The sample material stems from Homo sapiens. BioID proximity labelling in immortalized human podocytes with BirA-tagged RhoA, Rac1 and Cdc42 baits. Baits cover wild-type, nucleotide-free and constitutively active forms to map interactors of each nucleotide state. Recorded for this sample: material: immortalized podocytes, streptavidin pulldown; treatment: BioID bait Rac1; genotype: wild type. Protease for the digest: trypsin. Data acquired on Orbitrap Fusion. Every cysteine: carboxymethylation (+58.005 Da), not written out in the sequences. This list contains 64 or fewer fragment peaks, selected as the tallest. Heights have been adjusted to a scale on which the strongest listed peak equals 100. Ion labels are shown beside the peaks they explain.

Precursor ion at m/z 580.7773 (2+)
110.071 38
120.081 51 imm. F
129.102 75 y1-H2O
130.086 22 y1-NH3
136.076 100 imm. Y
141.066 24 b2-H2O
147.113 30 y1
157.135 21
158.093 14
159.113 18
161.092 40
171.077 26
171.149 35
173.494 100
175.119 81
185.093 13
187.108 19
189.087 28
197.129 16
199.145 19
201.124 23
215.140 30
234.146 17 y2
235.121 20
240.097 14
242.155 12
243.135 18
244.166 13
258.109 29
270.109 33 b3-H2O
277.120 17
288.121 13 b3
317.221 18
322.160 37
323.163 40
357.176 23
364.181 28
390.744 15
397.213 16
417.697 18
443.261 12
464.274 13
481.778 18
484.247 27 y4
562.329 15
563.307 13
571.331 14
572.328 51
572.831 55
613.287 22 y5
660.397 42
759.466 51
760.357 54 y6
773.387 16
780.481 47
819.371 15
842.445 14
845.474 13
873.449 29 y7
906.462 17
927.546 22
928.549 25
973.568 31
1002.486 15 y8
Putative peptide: GTEIFEYSSK - very high
Chemical formula: C52H77N11O19; Calculated mass: 1159.5397 Da; Precursor error: +0.3 ppm; Share of listed intensity explained: 28%; Backbone bonds with an ion: 7 of 9; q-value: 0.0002; Protein's organism: Homo sapiens; Order not fixed by the main ion series: G1-T2, Y7-S8